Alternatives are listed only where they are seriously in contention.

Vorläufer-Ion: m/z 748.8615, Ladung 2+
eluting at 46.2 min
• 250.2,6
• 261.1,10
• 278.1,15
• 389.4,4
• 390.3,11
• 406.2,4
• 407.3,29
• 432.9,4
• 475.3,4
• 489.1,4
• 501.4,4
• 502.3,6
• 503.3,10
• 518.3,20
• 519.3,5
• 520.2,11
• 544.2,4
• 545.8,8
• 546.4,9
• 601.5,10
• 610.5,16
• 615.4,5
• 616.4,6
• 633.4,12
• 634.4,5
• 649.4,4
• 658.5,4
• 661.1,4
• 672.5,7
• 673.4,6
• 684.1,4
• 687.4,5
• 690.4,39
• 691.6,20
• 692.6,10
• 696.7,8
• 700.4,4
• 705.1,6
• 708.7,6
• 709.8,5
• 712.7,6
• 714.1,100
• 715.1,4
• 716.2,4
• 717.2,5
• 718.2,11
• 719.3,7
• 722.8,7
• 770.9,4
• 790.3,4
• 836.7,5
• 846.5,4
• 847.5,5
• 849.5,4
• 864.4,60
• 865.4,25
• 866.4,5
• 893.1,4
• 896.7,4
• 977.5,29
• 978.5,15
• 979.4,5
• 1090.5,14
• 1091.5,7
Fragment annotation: y4 (520.2); b4 (518.3); b8 (977.5); y4-H2O (502.3); y4-NH3 (503.3); b9-H2O or y9-H2O (1090.5); b4 iso1 (519.3); b8 iso1 (978.5)
Suggested sequence: QEMELAM(+15.99)KMLEK
Match confidence: good
Formula: C62H109N15O21S3
Monoisotopic mass: 1495.7085 Da
Precursor mass error: -0.0 ppm
Intensity explained: 16%
Bonds covered: 2 of 11
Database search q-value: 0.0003
Precursor neutral mass: 1495.708 Da
Residues whose order the peaks leave open: Q1-E4, L5-K8, M9-K12

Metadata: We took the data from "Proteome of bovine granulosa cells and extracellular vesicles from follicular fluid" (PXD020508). The biological material was derived from Bos taurus. Sample conditions: material: follicular fluid extracellular vesicles; setting: small antral follicles 3-6 mm; extract: SDS-PAGE 10 bands, in-gel trypsin digest. Protease for the digest: trypsin. For these measurements the instrument was LTQ Orbitrap Velos. MS2 resolution: low (0.5 m/z tolerance).